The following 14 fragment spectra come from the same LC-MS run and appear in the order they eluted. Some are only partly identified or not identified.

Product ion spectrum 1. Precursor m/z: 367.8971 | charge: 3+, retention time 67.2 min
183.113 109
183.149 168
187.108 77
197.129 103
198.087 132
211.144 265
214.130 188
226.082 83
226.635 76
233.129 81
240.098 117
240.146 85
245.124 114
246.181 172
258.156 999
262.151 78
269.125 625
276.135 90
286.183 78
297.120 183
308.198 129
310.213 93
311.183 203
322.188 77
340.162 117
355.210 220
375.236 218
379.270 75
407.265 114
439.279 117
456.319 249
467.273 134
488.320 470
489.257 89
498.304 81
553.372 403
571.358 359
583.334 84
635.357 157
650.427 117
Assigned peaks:
y2 +VK 246.18
y4 +PL 456.32
y5 +P 553.37
y6 +P 650.43
b2 +RT 258.16
b3 +P 355.21
b4 2+ +P 226.64
b2-H2O 240.15
internal-PPL 308.20
internal-PLV 310.21
internal-PPLV 407.27
Best match: RTPPPPPLVK
Reliability: 99%

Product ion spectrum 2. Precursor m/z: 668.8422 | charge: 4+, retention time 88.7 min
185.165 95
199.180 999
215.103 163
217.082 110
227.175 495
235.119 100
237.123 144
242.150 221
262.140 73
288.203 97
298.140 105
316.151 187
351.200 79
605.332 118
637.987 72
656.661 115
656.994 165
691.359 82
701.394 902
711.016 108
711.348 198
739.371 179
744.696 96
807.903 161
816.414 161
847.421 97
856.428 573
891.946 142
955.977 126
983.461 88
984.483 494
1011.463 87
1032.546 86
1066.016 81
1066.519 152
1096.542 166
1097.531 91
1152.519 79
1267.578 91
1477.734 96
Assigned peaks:
y6 701.39
y6 2+ 351.20
y7 +D 816.41
y15 1477.73
y15 2+ 739.37
y16 2+ +H 807.90
y17 2+ +P 856.43
y18 2+ +A 891.95
y20 2+ +GA 955.98
y21 2+ +G 984.48
y21 3+ 656.66
y22 2+ +Y 1066.02
y22 3+ 711.02
y23 3+ +T 744.70
b2 +II 227.18
y17-H2O 2+ 847.42
a2 199.18
internal-VD 215.10
internal-DT 217.08
internal-PH 235.12
internal-VDT-H2O 298.14
internal-VDT 316.15
y21 3+ iso1 656.99
y22 3+ iso1 711.35
y22 2+ iso1 1066.52
Best match: IIVDTYGGAAPHGGGAFSGKDPSKVDR
Reliability: 90%

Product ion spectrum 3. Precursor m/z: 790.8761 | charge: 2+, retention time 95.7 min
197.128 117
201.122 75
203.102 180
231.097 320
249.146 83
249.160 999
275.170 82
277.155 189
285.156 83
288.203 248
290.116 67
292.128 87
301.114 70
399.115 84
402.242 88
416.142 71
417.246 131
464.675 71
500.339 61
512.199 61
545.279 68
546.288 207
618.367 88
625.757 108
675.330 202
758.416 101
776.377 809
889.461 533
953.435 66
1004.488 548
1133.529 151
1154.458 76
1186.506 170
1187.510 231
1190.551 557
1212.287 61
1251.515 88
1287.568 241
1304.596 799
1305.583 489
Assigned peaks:
y2 +IR 288.20
y3 +E 417.25
y4 +E 546.29
y5 +E 675.33
y6 +T 776.38
y7 +I 889.46
y8 +D 1004.49
y9 +E 1133.53
y10 +G 1190.55
y11 +N 1304.60
b2 +YL 277.16
y11-NH3 1287.57
a2 249.16
internal-TE-CO 203.10
internal-TE 231.10
internal-LNG 285.16
internal-NGE 301.11
internal-NGED 416.14
Best match: YLNGEDITEEEIR
Reliability: 99%

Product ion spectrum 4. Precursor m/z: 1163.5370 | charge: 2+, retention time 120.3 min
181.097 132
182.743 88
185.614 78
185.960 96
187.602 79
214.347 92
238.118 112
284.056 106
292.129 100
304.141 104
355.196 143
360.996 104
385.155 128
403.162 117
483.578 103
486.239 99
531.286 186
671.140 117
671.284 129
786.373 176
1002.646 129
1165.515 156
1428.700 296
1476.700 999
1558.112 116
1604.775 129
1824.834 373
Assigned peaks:
y4 531.29
y10 1165.52
y13 +PTL 1476.70
y14 +Q 1604.78
y16 +GY 1824.83
b4 403.16
b2-CH4SO 181.10
b4-H2O 385.16
b8-CH4SO 786.37
internal-YQ 292.13
internal-PSAV 355.20
Best match: M[+15.9949]PSAVGYQPTLSTEMGELQDR
Reliability: 90%

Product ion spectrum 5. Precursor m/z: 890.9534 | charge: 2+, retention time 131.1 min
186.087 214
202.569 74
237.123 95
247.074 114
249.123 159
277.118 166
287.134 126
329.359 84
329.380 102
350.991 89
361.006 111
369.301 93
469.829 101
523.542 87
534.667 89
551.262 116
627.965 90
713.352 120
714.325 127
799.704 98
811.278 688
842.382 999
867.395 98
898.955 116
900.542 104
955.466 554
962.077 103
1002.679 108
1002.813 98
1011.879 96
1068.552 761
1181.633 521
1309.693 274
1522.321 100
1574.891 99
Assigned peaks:
y5 551.26
y6 +Y 714.33
y8 +GA 842.38
y9 +I 955.47
y10 +L 1068.55
y11 +L 1181.63
y12 +Q 1309.69
b2 +GQ 186.09
b3 +T 287.13
b7 713.35
Best match: GQTGQQLLIGAYSAMSR
Reliability: 99%

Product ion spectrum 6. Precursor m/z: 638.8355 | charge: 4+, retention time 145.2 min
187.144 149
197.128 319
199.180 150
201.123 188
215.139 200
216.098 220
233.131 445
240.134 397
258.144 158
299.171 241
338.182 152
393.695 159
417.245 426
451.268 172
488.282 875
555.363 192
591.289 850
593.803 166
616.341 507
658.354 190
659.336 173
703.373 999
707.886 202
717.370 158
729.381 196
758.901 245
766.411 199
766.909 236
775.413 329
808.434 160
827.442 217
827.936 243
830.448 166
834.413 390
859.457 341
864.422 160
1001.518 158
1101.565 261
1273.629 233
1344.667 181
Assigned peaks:
y2 +YR 338.18
y3 +L 451.27
y5 +EH 717.37
y6 +L 830.45
y8 +GN 1001.52
y11 2+ +GGA 593.80
y12 +S 1273.63
y13 +A 1344.67
y14 2+ +I 729.38
y16 2+ +PV 827.44
b7 2+ 393.70
b2-CH4SO 197.13
b14-H2O 2+ 703.37
a2 233.13
internal-ASG 216.10
Best match: M[+15.9949]ISTTVHIPVIASGGAGNLEHLYR
Reliability: 90%
Probable co-eluting peptide: EKEVLINVLAHTDSPAMSQALER (4+), giving b2 258.14, y3 417.25, y4 488.28, y5 616.34, y7 834.41

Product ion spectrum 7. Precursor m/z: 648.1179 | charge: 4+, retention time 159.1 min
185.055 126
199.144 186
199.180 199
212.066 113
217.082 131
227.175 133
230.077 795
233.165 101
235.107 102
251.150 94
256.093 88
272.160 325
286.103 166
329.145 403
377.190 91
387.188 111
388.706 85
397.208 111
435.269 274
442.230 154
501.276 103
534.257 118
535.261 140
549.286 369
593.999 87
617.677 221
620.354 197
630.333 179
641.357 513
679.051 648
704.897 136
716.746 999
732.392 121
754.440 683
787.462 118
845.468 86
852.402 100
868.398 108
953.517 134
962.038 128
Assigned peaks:
y8 2+ 435.27
y13 2+ 704.90
y16 3+ +TNR 594.00
y17 3+ +A 617.68
y18 3+ +A 641.36
y19 3+ +I 679.05
y20 3+ +L 716.75
y22 3+ +VI 787.46
b2 +DN 230.08
b3 +V 329.15
b4 +I 442.23
b2-H2O 212.07
internal-IL-CO 199.18
internal-IL 227.18
internal-SAL 272.16
internal-LDSA 387.19
Best match: DNVILIAATNRPDVLDSALLRPGR
Reliability: 90%

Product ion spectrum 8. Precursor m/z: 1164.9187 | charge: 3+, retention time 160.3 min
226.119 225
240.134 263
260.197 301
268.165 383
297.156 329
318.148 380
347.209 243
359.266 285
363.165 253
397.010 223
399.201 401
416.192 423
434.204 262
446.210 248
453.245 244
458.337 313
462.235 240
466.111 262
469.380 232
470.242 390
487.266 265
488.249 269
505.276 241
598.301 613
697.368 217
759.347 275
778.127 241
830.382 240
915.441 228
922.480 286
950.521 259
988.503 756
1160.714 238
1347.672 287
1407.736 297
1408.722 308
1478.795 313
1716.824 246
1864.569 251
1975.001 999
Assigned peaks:
y2 +LK 260.20
y3 +V 359.27
y4 +V 458.34
y8 950.52
y12 1407.74
y19 1975.00
b5 462.24
internal-PAG 226.12
internal-AAP 240.13
internal-PAV 268.17
internal-APAG 297.16
internal-AVM[+15.9949] 318.15
Best match: FGVSAAPAVM[+15.9949]AGAVMAAPAGEAAAAEEKTEFDVVLK
Reliability: 40%
Competing matches: FGVSAAPAVMAGAVM[+15.9949]AAPAGEAAAAEEKTEFDVVLK [20%]

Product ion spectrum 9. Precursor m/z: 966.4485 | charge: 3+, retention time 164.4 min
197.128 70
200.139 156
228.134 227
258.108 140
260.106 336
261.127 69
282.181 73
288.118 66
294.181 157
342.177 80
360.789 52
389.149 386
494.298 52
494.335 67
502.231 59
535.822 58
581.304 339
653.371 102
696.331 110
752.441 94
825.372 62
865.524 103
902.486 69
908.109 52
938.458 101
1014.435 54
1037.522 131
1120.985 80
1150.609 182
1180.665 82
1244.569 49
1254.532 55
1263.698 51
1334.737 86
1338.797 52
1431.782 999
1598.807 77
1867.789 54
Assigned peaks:
y5 653.37
y6 +V 752.44
y7 +L 865.52
y10 +SEV 1180.67
y14 1598.81
b2 +QE 258.11
Best match: QELM[+15.9949]GEGYVFESDTDSEVLVHLIDR
Reliability: 90%

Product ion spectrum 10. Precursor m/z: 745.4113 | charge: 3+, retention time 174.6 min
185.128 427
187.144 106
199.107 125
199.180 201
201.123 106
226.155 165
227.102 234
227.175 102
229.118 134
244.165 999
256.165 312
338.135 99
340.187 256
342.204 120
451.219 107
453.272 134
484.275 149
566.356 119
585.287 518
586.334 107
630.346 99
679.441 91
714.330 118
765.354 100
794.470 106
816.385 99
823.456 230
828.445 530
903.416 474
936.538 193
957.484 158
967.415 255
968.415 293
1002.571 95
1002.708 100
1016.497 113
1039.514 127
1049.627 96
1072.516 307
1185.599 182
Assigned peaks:
y2 +PK 244.17
y6 630.35
y8 +PT 828.45
y9 +E 957.48
y10 +D 1072.52
y11 +L 1185.60
b2 +AL 185.13
b3 +A 256.17
b5 +VE 484.28
b8 +PEI 823.46
b9 +L 936.54
b10 +L 1049.63
y2-H2O 226.16
internal-PT 199.11
internal-IL-CO 199.18
internal-VE-CO 201.12
internal-EP 227.10
internal-IL 227.18
internal-VE 229.12
internal-PEI 340.19
internal-LLD 342.20
internal-PEIL 453.27
internal-PEILL 566.36
internal-PTSALD 585.29
internal-PEILLL 679.44
Best match: ALAVEPEILLLDEPTSALDPK
Reliability: 99%

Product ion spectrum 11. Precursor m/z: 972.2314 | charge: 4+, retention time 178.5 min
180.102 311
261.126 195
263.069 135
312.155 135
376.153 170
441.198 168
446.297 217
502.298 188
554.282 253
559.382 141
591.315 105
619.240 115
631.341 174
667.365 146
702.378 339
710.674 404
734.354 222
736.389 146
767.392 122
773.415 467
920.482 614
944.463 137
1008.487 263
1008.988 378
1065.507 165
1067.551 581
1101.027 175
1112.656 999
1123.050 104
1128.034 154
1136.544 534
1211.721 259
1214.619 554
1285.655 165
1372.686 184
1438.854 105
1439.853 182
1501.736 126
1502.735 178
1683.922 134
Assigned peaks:
y4 502.30
y5 +E 631.34
y6 +A 702.38
y7 +A 773.42
y8 +F 920.48
y9 +F 1067.55
y10 +F 1214.62
y11 +A 1285.66
y12 +S 1372.69
y13 +E 1501.74
b5 591.32
b19 2+ 1008.49
b20 2+ +N 1065.51
b20 3+ 710.67
b21 2+ +A 1101.03
b21 3+ 734.35
b22 2+ +A 1136.54
b22-NH3 2+ 1128.03
b19 2+ iso1 1008.99
y13 iso1 1502.74
Best match: KLYADSKGENIIHGSDSAENAAIESAFFFAAEEVVR
Reliability: 90%
Probable co-eluting peptide: IM[+15.9949]DEGGLVPDDLIISLVK (2+), giving b2 261.13, b3 376.15, y4 446.30, y5 559.38, b6 619.24, y10 1112.66, y11 1211.72, y14 1438.85

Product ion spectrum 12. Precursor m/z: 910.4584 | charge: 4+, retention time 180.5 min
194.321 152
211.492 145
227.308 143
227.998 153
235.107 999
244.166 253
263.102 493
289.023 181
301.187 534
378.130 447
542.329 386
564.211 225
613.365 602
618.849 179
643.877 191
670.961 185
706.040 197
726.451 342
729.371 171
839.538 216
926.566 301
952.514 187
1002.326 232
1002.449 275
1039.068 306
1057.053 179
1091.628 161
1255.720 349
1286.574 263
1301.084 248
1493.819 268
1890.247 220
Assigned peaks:
y2 +PK 244.17
y3 +G 301.19
y5 +LQ 542.33
y6 +A 613.37
y7 +I 726.45
y8 +L 839.54
y9 +S 926.57
y12 +SEL 1255.72
y14 +HT 1493.82
y20 2+ 1039.07
b2 +DF 263.10
b3 +D 378.13
b4 +W 564.21
b11 1286.57
y18-NH3 2+ 952.51
a2 235.11
Best match: DFDWLSSHIGQFEGVALENHTSELSLIALQGPK
Reliability: 90%

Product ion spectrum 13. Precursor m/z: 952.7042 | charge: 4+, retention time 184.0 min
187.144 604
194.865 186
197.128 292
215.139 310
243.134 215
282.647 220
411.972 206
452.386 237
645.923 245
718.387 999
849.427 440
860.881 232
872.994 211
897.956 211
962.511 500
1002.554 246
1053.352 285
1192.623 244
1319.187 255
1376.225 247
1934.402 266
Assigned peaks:
y6 718.39
y7 +M 849.43
y8 +I 962.51
b2 +TL 215.14
b2-H2O 197.13
a2 187.14
Best match: TLPVPMM[+15.9949]NVLNGGAHADNTVDFQEFMIMPIGFER
Reliability: 20%
Competing matches: TLPVPM[+15.9949]MNVLNGGAHADNTVDFQEFMIMPIGFER [20%]; TLPVPMMNVLNGGAHADNTVDFQEFM[+15.9949]IMPIGFER [15%]

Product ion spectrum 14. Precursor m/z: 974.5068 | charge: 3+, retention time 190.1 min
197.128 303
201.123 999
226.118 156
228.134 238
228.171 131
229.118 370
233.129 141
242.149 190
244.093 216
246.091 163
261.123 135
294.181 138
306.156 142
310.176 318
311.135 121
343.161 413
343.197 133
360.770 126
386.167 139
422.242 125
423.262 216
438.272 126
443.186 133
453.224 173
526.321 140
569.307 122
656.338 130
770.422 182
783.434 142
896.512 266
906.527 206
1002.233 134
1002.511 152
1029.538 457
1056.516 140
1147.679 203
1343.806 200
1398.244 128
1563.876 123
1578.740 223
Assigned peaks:
y2 +YK 310.18
y3 +L 423.26
y8 906.53
y10 +LQ 1147.68
y12 +PV 1343.81
y14 +GY 1563.88
b2 +DL 229.12
b3 +N 343.16
b14 1578.74
a2 201.12
internal-QAAD 386.17
internal-PVLQ 438.27
Best match: DLNMDSLVYGHLGYPVLQAADILLYK
Reliability: 90%

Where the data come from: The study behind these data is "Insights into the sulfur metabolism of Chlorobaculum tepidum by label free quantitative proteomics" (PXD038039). Organism of origin: Chlorobaculum tepidum TLS. Experimental condition: material: whole cell lysate; time: 20 hours post incubation. Protease for the digest: trypsin. The fragments were produced by HCD.